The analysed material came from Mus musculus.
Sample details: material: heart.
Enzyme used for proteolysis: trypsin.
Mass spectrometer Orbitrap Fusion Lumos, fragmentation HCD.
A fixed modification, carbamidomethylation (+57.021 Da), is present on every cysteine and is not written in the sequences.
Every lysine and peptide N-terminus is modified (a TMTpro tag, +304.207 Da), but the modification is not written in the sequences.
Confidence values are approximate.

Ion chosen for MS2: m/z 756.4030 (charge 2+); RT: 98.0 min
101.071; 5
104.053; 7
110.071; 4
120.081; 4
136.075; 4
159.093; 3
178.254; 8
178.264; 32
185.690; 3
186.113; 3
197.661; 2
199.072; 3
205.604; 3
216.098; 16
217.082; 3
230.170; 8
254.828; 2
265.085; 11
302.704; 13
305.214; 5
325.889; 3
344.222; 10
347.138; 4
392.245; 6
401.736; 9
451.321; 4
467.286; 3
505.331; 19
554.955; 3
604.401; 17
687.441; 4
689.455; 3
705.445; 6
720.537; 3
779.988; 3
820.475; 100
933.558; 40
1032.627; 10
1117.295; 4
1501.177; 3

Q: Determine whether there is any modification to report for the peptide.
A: No modification to report.

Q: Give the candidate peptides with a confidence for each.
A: SIVTDLVSQMD (confidence 99%)

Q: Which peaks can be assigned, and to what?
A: 265.085: y2 +MD; 392.245: b1 +S; 505.331: b2 +I; 604.401: b3 +V; 705.445: b4 +T; 820.475: b5 +D; 933.558: b6 +L; 1032.627: b7 +V; 687.441: b4-H2O; 199.072: int. TD-H2O; 216.098: int. SQ; 217.082: int. TD; 347.138: int. SQM; 101.071: imm Q; 104.053: imm M; 305.214: intact tag

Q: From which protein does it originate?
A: Dynamin-like GTPase OPA1, mitochondrial (Opa1, P58281), residues 446 to 456 (not unique: other genes encoding it, 1).

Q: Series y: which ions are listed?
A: y2.